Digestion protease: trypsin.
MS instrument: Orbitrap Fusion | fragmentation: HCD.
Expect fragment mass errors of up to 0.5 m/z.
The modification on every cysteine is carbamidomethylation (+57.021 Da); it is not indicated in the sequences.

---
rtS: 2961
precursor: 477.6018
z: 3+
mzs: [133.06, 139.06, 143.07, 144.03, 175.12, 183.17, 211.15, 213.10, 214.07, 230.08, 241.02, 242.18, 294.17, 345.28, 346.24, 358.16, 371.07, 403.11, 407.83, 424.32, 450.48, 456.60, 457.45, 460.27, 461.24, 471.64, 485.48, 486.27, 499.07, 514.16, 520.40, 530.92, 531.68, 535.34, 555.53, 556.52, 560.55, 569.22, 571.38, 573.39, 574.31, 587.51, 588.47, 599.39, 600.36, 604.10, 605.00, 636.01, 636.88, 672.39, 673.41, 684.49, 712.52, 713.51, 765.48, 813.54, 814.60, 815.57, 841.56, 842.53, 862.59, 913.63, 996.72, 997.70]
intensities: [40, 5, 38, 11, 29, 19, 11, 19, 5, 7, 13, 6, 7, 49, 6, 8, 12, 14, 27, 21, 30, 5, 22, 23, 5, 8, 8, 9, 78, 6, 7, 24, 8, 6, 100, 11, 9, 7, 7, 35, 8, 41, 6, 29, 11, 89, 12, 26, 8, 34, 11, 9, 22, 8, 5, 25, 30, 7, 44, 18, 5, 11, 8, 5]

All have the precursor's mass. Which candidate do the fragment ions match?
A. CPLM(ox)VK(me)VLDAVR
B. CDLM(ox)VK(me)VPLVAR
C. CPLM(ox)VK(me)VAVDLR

Which one? A, CPLM(ox)VK(me)VLDAVR.

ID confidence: 90%
Ions assigned:
133.06 → a1
175.12 → y1
230.08 → a2
345.28 → y3
371.07 → b3 or b6-18(2+)
407.83 → y7(2+)
424.32 → y11(3+)
457.45 → y8(2+)
460.27 → y4
461.24 → y4 isotope
471.64 → precursor-18(3+)
486.27 → b8(2+)
530.92 → y9(2+)
573.39 → y5
574.31 → y5 isotope
587.51 → y10(2+)
599.39 → b5-18
600.36 → b5-18 isotope
636.01 → y11(2+)
672.39 → y6
673.41 → y6 isotope
814.60 → y7
815.57 → y7 isotope
913.63 → y8